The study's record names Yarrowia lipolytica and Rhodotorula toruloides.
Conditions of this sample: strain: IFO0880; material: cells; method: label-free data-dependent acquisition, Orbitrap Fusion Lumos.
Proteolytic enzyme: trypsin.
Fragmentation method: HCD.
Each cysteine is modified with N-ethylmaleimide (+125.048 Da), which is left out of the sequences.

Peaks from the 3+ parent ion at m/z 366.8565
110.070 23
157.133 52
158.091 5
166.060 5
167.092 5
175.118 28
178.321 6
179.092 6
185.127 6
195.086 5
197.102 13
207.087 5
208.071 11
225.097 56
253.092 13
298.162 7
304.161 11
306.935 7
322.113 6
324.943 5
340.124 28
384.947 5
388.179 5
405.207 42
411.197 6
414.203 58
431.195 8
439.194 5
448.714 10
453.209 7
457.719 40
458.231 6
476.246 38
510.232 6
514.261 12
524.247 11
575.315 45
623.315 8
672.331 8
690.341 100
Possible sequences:
#1 ALSHDVATER	99%
Mods: none | Theoretical neutral mass: 1097.5465 Da | Precursor error: +1.0 ppm | Explained intensity: 89% | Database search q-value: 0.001 | Measured neutral mass: 1097.548 Da | Stretches of unproven order: none
Peaks accounted for:
ion	m/z
y6	690.341
y7++	414.203
int. SH	225.097
a2	157.133
y5	575.315
y3	405.207
y8++	457.719
y4	476.246
int. SHD	340.124
y1	175.118
immonium H	110.070
int. SH-CO	197.102
int. HD	253.092
y9++	514.261
y2	304.161
b5	524.247
y8-H2O++	448.714
y6-H2O	672.331
b6	623.315
int. LSHD	453.209
b2	185.127
int. SHD-H2O	322.113
y4-H2O	458.231
int. SHDV	439.194
int. SH-H2O	207.087
y1-NH3	158.091
y3-NH3	388.179